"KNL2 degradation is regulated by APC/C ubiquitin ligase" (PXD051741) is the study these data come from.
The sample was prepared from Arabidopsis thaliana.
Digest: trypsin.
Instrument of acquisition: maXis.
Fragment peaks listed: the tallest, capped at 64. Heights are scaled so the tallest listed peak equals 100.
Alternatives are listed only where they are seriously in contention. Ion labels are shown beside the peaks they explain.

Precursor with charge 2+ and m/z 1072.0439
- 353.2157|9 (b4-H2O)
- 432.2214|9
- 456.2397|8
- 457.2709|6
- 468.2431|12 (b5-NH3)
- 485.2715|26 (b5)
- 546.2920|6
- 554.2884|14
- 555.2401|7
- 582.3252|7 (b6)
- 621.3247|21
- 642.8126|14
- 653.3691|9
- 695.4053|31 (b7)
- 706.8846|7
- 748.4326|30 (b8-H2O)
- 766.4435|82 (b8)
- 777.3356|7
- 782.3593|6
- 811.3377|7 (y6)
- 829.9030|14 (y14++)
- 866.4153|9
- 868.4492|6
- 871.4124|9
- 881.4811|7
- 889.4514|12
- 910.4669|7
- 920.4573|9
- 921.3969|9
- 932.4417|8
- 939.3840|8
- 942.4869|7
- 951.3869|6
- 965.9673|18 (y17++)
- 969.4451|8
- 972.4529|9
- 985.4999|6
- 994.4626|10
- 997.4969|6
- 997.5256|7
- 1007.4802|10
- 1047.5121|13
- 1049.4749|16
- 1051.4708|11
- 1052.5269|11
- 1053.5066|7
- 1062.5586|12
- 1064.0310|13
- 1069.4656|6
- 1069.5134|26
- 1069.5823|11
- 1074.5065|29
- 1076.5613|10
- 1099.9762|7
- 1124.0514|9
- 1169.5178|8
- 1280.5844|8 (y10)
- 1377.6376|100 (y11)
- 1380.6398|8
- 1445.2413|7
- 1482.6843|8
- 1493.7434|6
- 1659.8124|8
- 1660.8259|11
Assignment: VLSANPLAPLNIEC[+57.0215]LM[+15.9949]DEK
Certainty: highly likely
Lower-ranked matches: nothing close
Modified residues: carbamidomethylation on C14 and oxidation on M16; Formula: C92H155N23O31S2; Monoisotopic mass: 2142.0701 Da; Precursor mass error: +1.5 ppm; Intensity explained: 41%; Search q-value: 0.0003; Observed mass: 2142.073 Da; Order not fixed by the main ion series: V1-L2, S3-N5, L10-E13, C14-K19